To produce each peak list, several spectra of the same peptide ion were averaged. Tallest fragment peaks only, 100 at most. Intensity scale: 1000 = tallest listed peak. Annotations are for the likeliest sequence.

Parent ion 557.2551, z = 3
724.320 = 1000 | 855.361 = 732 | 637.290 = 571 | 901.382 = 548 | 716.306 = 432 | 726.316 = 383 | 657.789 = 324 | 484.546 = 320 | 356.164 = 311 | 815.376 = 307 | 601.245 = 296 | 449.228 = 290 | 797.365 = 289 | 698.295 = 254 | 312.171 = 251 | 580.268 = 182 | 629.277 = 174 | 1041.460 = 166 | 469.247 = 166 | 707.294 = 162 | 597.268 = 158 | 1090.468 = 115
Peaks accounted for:
mz,ion
724.32,y6+
855.36,y7+
637.29,y5+
716.31,b6+
726.32,y12++
657.79,y11++
484.55,y12+++
356.16,b3+
815.38,b7+
601.25,y10++
449.23,y3+
797.37,b7-H2O+
698.30,b6-H2O+
312.17,y2+
580.27,y4+
629.28,b5+
1041.46,y9+
469.25,b4+
707.29,y6-NH3+
1090.47,b10+
Possible identities:
  FAHLC[Carbamidomethyl]SVMSGMHHR, probability 99%
Mods: carbamidomethylation on C5
Elemental formula: C70H108N24O18S3
Monoisotopic mass: 1668.7436 Da
Cleavages seen: 11 of 13
Order not fixed by the main ion series: F1-A2, H13-R14

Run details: organism=Zea mays. Peptide fragmentation: CID.